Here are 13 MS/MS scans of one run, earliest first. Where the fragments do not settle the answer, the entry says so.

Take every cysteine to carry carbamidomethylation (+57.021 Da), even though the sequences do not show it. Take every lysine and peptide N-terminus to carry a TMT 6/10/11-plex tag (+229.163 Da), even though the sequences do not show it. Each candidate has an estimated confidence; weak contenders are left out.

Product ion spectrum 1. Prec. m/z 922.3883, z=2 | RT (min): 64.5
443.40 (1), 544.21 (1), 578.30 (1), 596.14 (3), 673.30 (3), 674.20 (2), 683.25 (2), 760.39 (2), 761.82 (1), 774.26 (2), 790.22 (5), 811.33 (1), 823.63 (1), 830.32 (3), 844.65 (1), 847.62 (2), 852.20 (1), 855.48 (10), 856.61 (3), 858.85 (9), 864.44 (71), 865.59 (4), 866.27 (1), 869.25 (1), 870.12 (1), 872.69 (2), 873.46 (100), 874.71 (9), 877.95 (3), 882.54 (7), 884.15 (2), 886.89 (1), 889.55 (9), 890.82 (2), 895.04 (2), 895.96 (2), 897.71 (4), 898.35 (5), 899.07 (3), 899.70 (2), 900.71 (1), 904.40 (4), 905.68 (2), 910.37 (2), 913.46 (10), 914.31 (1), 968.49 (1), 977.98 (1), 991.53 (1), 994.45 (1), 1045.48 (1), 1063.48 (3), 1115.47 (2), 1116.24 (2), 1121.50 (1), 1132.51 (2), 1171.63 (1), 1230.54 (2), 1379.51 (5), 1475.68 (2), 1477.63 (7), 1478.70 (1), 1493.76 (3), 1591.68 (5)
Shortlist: {"NVTESSS[+79.9663]FSGGDNPH": "65%", "NVTESS[+79.9663]SFSGGDNPH": "25%"}
The doubt is over which residue is modified.
Ion assignments (top candidate):
873.46 p-98^2
913.46 p-18^2
1477.63 b12
1379.51 b12-98
1591.68 b13
673.30 b4
596.14 y6
1493.76 b13-98
1063.48 b8-98
674.20 b4+i
1478.70 b12+i

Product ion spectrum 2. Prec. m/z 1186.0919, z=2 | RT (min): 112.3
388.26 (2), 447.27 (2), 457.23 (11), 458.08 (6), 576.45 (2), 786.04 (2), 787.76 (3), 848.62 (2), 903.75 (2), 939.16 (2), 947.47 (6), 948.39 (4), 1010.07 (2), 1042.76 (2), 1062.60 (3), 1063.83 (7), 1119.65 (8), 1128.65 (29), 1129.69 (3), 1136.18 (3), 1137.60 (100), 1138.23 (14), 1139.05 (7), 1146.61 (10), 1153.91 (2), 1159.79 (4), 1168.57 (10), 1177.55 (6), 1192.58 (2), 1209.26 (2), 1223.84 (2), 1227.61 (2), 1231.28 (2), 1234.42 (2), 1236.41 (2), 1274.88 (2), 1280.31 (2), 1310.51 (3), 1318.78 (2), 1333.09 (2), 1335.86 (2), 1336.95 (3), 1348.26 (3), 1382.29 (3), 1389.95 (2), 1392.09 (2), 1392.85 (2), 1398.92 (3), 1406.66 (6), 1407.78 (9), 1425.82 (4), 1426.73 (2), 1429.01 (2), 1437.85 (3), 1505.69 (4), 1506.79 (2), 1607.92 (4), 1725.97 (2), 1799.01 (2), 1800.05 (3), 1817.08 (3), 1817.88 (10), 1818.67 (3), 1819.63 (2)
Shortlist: no reliable match

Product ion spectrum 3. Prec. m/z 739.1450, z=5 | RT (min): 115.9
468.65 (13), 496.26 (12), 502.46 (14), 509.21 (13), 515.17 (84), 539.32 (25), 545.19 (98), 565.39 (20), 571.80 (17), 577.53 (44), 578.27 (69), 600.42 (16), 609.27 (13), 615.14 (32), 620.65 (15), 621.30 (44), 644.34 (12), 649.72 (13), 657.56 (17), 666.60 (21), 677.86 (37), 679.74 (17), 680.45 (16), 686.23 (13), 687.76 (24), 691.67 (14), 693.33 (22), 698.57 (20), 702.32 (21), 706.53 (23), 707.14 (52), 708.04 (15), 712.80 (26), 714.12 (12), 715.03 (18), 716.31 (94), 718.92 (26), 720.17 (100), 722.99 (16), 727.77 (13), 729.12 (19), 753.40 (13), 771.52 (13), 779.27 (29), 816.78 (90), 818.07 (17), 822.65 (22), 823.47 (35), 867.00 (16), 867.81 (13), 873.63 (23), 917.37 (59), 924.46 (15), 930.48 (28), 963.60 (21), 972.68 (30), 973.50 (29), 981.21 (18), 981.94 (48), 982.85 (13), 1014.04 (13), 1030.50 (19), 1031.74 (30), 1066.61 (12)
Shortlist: {"KAEGATLSNATGAVESTSQAGDRGS[+79.9663]VSSY[+79.9663]DR at M+1": "25%", "KAEGATLSNATGAVESTSQAGDRGS[+79.9663]VSS[+79.9663]YDR at M+1": "20%", "KAEGATLSNATGAVESTSQAGDRGS[+79.9663]VS[+79.9663]SYDR at M+1": "15%", "KAEGATLSN[+0.9840]ATGAVESTSQAGDRGS[+79.9663]VS[+79.9663]SYDR": "10%"}
Ion assignments (top candidate):
707.14 y5
873.63 y15^2
565.39 b7^2
1030.50 y8
708.04 y5+i
1066.61 y19^2

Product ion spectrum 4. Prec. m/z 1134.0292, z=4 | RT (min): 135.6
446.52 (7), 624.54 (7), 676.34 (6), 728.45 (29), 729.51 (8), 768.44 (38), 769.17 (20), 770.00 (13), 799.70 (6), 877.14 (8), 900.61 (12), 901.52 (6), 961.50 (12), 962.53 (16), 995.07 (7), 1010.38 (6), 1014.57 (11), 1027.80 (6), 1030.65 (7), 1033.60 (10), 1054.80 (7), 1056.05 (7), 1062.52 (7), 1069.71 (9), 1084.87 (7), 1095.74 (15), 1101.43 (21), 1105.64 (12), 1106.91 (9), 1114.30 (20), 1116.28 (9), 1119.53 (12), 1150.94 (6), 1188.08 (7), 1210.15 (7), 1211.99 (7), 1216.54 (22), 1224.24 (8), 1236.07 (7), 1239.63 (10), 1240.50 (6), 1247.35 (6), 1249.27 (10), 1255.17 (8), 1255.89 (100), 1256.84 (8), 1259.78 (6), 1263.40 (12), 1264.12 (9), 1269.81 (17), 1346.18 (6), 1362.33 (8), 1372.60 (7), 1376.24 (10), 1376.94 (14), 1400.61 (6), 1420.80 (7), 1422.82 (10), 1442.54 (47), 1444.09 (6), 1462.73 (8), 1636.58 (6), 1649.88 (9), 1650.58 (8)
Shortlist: {"ESPPQPPADDGAEEPGSETSDAKST[+79.9663]PTAEDVTAPLVDER at M+2": "45%", "ESPPQPPADDGAEEPGSETSDAKS[+79.9663]TPTAEDVTAPLVDER at M+2": "15%", "ESPPQPPADDGAEEPGSETSDAKSTPT[+79.9663]AEDVTAPLVDER at M+2": "15%"}
The doubt is over which residue is modified.
Ion assignments (top candidate):
768.44 b5
728.45 y6
962.53 b7
1095.74 b20-18^2
900.61 y8
961.50 y25^3
1033.60 b8
1376.24 b23^2
1069.71 y17^2
1649.88 b14
729.51 y6+i
1056.05 y18-98^2
901.52 y8+i

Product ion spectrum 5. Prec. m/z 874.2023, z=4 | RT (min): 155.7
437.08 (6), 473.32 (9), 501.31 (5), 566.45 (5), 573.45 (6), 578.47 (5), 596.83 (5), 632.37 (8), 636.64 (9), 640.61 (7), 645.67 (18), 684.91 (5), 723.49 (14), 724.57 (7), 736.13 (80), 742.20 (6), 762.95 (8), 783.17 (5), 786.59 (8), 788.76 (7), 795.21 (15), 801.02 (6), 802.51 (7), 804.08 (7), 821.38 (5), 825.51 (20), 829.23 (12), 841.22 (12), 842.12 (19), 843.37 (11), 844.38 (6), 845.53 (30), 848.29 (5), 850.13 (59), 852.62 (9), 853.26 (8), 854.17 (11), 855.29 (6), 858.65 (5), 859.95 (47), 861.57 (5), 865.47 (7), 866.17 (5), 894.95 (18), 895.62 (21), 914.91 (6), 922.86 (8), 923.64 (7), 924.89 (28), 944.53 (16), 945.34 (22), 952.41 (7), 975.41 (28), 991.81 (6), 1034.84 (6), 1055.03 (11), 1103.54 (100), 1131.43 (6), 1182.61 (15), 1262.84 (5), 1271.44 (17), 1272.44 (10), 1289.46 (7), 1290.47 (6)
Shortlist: {"GDVMS[+79.9663]TACGTPGYVAPEVLAQKPYSK": "65%", "GDVMST[+79.9663]ACGTPGYVAPEVLAQKPYSK": "25%"}
The doubt is over which residue is modified.
Ion assignments (top candidate):
1103.54 y16^2
736.13 y16^3
850.13 p-98^4
842.12 y19^3
894.95 y12^2
1271.44 b10-18
944.53 y13^2
1182.61 y18^2
723.49 y4
1055.03 y15^2
1272.44 b10-18+i
473.32 a3
632.37 b4
1289.46 b10
724.57 y4+i
802.51 b6-98
1131.43 b8
1290.47 b10+i
501.31 b3

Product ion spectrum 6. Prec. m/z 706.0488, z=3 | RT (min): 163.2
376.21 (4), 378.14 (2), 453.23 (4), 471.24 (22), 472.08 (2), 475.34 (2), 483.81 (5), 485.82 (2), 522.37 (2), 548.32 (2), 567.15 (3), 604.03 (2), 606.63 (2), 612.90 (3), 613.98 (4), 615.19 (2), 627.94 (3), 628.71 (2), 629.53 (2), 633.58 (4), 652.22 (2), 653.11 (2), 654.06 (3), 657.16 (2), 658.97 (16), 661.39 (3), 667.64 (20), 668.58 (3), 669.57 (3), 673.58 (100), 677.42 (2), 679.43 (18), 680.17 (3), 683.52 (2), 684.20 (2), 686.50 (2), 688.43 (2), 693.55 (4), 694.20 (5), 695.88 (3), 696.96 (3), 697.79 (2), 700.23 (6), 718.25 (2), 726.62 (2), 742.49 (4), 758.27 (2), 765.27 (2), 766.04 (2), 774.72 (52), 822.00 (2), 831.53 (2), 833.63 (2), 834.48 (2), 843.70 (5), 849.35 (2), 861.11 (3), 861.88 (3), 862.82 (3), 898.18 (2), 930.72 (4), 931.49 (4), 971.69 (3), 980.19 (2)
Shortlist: {"FIS[+79.9663]ADQ[+0.9840]SVALGELVK": "35%"}
Ion assignments:
673.58 p-98^3
774.72 y5
471.24 y7-18^2
843.70 b5
629.53 a3

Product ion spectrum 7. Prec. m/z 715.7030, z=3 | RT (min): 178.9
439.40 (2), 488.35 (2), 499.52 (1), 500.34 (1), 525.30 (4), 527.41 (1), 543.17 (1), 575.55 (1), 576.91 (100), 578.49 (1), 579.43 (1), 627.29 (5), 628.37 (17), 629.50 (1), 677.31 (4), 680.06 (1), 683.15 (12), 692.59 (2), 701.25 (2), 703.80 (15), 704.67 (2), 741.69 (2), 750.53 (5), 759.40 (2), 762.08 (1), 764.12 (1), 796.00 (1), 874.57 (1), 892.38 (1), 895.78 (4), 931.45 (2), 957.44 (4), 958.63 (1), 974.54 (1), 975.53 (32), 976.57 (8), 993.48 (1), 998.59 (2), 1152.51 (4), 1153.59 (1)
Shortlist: {"LAIS[+79.9663]PTTPGPSWPGDALR": "90%"}
Precursor error: +0.1 ppm
Peptide ends: one end was not made by the enzyme
Ion assignments:
576.91 y11^2
975.53 b7-18
628.37 y6
683.15 p-98^3
976.57 b7-18+i
627.29 y12^2
750.53 b12-18^2
525.30 b9-98^2
1152.51 y11
998.59 y9
1153.59 y11+i
629.50 y6+i

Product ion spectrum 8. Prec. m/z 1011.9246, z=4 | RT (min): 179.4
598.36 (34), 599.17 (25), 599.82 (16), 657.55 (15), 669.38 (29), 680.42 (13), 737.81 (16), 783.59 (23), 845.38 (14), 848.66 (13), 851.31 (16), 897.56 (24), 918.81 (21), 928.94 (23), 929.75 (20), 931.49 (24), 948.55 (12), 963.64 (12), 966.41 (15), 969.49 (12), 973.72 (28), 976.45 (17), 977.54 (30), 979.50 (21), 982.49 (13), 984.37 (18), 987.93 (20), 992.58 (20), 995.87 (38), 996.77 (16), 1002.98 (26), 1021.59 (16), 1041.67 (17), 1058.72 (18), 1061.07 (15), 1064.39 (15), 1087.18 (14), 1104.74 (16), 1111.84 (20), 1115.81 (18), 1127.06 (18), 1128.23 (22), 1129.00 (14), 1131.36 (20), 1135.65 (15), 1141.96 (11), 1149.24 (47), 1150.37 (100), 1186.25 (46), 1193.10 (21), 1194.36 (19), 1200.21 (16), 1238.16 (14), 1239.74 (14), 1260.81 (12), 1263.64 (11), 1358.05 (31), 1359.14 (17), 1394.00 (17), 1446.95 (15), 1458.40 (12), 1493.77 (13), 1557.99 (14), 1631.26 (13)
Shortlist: unidentified

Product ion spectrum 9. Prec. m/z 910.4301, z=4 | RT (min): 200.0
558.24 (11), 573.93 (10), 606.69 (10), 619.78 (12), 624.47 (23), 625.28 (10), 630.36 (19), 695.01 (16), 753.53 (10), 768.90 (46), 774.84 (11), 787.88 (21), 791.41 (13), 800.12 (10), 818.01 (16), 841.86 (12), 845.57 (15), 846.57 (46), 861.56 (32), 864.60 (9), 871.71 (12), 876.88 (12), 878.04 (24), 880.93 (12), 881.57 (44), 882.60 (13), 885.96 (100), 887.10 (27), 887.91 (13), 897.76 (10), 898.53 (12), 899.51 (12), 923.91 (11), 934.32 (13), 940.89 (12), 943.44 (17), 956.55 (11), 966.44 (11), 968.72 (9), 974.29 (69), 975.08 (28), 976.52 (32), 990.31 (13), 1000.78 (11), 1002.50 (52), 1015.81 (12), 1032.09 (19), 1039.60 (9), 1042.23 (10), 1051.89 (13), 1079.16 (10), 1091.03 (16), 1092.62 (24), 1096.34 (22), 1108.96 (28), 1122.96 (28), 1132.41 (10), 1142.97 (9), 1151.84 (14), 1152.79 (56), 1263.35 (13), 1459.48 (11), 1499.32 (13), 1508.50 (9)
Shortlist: {"LLEQAHAPWLWDAWGPDSPSDSSAS[+79.9663]PSPAPR at M+1": "50%", "LLEQAHAPWLWDAWGPDSPSDSSASPS[+79.9663]PAPR at M+1": "10%", "LLEQAHAPWLWDAWGPDS[+79.9663]PSDSSASPSPAPR at M+1": "5%"}
The doubt is over which residue is modified.
Ion assignments (top candidate):
885.96 p-98^4
974.29 b14^2
1002.50 b15^2
846.57 y17^2
768.90 y16-98^2 or y15^2
1108.96 b17^2
624.47 y6
695.01 b10^2
818.01 y16^2
845.57 b12^2
791.41 y7
880.93 b13^2
1042.23 b16-18^2
625.28 y6+i

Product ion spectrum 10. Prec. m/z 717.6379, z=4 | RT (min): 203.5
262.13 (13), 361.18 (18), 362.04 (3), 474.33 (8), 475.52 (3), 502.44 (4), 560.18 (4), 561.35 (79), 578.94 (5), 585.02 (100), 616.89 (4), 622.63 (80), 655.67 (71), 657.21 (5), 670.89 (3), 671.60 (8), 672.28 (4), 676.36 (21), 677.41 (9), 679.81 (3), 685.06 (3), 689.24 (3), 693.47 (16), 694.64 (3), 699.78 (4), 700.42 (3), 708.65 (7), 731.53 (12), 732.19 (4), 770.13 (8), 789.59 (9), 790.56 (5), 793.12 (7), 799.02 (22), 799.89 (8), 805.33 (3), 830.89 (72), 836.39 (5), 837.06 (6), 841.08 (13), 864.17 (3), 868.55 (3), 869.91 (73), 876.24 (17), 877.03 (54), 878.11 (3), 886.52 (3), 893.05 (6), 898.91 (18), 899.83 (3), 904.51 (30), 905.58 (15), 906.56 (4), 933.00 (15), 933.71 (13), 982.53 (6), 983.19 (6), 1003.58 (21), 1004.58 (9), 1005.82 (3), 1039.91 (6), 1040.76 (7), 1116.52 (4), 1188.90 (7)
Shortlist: {"KTPES[+79.9663]FLGPNAALVDLDSLVSR": "55%", "KT[+79.9663]PESFLGPNAALVDLDSLVSR": "45%"}
The doubt is over which residue is modified.
Ion assignments (top candidate):
622.63 b7-98^2
561.35 y5
904.51 y8
1003.58 y9
676.36 y6
361.18 y3
876.24 b12^2
693.47 p-98^4
905.58 y8+i
933.00 b13^2
262.13 y2
933.71 b14-98^2
841.08 b11^2
789.59 y7
677.41 y6+i
1004.58 y9+i
671.60 b7^2
474.33 y4
982.53 b14^2
790.56 y7+i
502.44 y9^2
475.52 y4+i
362.04 y3+i

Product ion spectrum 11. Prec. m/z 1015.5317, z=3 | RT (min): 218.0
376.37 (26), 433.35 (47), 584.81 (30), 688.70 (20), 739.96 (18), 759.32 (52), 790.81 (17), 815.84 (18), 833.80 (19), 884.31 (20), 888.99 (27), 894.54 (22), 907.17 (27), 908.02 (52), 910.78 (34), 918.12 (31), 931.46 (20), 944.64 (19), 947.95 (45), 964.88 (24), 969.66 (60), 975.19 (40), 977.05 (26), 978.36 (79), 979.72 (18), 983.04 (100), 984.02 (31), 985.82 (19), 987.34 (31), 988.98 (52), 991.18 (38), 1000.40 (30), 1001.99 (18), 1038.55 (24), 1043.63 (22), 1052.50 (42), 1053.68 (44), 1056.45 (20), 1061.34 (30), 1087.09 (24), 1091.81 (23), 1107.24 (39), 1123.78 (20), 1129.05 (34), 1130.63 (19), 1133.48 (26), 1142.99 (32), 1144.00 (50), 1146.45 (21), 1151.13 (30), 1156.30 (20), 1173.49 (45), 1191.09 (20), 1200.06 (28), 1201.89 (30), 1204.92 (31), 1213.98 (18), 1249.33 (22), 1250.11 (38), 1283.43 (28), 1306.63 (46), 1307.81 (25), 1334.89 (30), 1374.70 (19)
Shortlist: {"TGQGDAPLTPPT[+79.9663]PVDLDLDWVLGK at M+1": "65%", "TGQGDAPLT[+79.9663]PPTPVDLDLDWVLGK at M+1": "25%"}
The doubt is over which residue is modified.
Ion assignments (top candidate):
969.66 b8
759.32 b6
433.35 y2
1306.63 b22^2
1107.24 b19^2
1142.99 y18^2
987.34 y15^2
1334.89 b23^2
1151.13 b20-98^2
1200.06 b20^2
376.37 y1
1191.09 b20-18^2

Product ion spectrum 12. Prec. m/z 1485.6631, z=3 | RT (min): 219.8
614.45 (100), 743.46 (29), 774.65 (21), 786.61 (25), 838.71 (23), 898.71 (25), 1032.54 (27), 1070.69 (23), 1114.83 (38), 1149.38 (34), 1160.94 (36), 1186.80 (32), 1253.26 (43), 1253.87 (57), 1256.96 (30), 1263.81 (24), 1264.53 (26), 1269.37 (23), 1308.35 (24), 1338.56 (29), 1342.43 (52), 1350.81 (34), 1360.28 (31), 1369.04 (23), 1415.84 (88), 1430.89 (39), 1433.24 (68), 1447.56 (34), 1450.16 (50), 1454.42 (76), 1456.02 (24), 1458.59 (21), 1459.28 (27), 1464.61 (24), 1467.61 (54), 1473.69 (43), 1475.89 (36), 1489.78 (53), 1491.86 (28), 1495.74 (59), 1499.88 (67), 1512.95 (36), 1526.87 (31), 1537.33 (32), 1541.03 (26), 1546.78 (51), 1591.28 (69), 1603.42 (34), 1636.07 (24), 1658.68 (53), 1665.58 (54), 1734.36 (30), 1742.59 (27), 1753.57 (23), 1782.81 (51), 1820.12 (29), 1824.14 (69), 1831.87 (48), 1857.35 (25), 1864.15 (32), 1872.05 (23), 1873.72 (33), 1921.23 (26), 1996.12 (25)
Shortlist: {"DVAGAS[+79.9663]WGNVSGEEEEEEDGPAVLVEQLTDSAMEPTGPSR at M+1": "30%", "DVAGASWGNVS[+79.9663]GEEEEEEDGPAVLVEQLTDSAMEPTGPSR at M+1": "30%"}
The doubt is over which residue is modified.
Ion assignments (top candidate):
614.45 y6
1489.78 y14
1360.28 b24-18^2
743.46 y7
1032.54 y10
1921.23 b34^2 or y37-98^2
1264.53 y24^2
1857.35 y35-98^2
1263.81 b23-98^2
1369.04 b24^2
1872.05 b34-98^2
1458.59 y27^2

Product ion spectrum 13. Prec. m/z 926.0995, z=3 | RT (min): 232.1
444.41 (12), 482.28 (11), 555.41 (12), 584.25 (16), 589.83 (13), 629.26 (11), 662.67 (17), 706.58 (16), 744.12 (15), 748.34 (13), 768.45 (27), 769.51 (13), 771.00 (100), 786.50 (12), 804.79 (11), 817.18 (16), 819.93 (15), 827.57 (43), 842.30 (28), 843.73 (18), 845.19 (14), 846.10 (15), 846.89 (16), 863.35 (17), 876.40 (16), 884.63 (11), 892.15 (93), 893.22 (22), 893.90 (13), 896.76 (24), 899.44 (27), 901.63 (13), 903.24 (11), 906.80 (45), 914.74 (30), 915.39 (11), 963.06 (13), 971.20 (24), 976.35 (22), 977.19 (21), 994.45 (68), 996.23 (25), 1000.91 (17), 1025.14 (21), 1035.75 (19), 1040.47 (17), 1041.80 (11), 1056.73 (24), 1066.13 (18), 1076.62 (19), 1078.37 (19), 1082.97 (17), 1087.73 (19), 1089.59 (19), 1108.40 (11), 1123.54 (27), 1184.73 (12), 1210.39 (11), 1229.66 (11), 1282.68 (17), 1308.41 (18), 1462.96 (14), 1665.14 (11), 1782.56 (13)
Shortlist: {"ASSPPY[+79.9663]GALEEELEPEPSAFSFL": "65%", "ASS[+79.9663]PPYGALEEELEPEPSAFSFL": "20%"}
The doubt is over which residue is modified.
Ion assignments (top candidate):
771.00 b12^2
892.15 b14^2
994.45 y9
827.57 b13^2
1123.54 y10
768.45 y7
996.23 b16-18^2
1282.68 b10
1040.47 b8
706.58 b11^2
584.25 y5
769.51 y7+i

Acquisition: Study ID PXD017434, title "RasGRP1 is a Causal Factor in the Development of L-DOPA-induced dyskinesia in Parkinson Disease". Biological source: Mus musculus. Proteins were proteolysed with trypsin. Run on Orbitrap Fusion, fragmented with CID. MS2 resolution: low (0.5 m/z tolerance).